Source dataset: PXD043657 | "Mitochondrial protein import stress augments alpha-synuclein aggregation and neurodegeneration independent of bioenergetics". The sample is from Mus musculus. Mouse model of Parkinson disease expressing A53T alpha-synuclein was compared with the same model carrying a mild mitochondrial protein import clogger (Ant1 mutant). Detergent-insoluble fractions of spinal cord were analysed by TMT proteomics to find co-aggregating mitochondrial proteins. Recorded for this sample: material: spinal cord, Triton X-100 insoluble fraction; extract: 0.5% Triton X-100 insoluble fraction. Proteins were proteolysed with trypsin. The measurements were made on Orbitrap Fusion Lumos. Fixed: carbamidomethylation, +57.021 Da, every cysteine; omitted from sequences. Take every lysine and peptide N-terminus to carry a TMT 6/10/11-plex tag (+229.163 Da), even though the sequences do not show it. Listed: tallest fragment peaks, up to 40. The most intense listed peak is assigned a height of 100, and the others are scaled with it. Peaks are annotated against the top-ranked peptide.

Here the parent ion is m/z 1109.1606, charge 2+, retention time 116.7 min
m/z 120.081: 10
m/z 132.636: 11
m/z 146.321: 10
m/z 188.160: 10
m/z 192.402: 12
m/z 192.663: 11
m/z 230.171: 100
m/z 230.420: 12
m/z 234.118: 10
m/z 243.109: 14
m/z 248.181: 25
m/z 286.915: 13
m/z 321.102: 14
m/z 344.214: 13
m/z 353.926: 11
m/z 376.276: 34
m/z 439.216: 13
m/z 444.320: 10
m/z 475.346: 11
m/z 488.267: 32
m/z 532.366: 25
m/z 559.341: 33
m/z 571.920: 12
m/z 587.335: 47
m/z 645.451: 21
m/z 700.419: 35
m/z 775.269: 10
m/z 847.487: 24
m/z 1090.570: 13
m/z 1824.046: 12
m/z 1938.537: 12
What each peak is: y1 +K 376.276, y2 +V 475.346, y3 +G 532.366, y4 +I 645.451, b1 +N 344.214, b3 +SG 488.267, b4 +V 587.335, b5 +L 700.419, b6 +F 847.487, b8 +EN 1090.570, a4 559.341, int NQ 243.109, Imm-F 120.081, whole tag 230.171
Peptide call: NSGVLFENQLLQIGVK
P(correct): 0.99
Chemical formula: C95[13C]8H171N23[15N]2O28
Calculated mass: 2216.2934 Da
Error: +5.9 ppm
Explained intensity: 66%
Bonds covered: 10 of 15
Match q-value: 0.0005
Protein: AP-2 complex subunit alpha-1 (Ap2a1, P17426)
Position in protein: 751-766
Observed mass: 2216.307 Da
Residues the ladder does not order: S2-G3, E7-N8, Q9-Q12